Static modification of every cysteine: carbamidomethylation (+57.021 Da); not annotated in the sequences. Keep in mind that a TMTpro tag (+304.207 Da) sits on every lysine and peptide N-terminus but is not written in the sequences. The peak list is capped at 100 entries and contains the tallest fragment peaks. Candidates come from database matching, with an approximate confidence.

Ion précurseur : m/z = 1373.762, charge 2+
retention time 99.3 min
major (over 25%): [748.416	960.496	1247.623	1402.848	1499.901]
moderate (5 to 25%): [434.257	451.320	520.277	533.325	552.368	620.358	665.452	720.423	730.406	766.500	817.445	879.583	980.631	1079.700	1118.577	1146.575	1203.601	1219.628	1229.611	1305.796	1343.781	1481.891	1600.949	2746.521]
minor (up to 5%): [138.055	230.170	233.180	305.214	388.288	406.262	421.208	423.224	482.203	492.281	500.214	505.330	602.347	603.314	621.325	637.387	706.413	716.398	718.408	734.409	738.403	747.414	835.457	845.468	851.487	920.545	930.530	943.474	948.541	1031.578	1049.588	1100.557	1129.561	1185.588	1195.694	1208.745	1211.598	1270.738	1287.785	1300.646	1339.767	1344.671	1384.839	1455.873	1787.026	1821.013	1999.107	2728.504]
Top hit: EVSQPDWTPPPEVTLTLTK
Match probability: 99%
Alternatives: none close
Modifications: only the fixed ones; Calculated monoisotopic mass: 2745.5086 Da; Matched intensity: 84%; Bonds covered: 18 of 18; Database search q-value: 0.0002; Protein match: Protein disulfide-isomerase A4 (Pdia4, P38659); Location: 164-182; Order taken from the database: none
Peak identities:
m/z 305.214: intact tag
m/z 406.262: a1
m/z 421.208: int PPPE
m/z 423.224: int PPEV
m/z 434.257: b1
m/z 451.320: y1
m/z 500.214: int PDWT
m/z 505.330: a2
m/z 520.277: int PPPEV
m/z 533.325: b2
m/z 552.368: y2
m/z 602.347: b3-H2O
m/z 620.358: b3
m/z 621.325: int PPPEVT
m/z 665.452: y3
m/z 720.423: a4
m/z 730.406: b4-H2O
m/z 748.416: b4
m/z 766.500: y4
m/z 845.468: b5
m/z 879.583: y5
m/z 943.474: b6-NH3
m/z 960.496: b6
m/z 980.631: y6
m/z 1079.700: y7
m/z 1118.577: a7
m/z 1146.575: b7
m/z 1208.745: y8
m/z 1219.628: a8
m/z 1229.611: b8-H2O
m/z 1247.623: b8
m/z 1287.785: y9-H2O
m/z 1305.796: y9
m/z 1344.671: b9
m/z 1384.839: y10-H2O
m/z 1402.848: y10
m/z 1481.891: y11-H2O
m/z 1499.901: y11
m/z 1600.949: y12
m/z 1787.026: y13
m/z 1999.107: y15
m/z 2746.521: parent

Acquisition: The sample was prepared from Rattus norvegicus. Experimental condition: material: hippocampus; time: young adult (8 weeks old at start); tmt mix: ethanol gavage and water gavage rats; fraction: 1. Digested with trypsin. The experiment used Q Exactive HF as its mass spectrometer.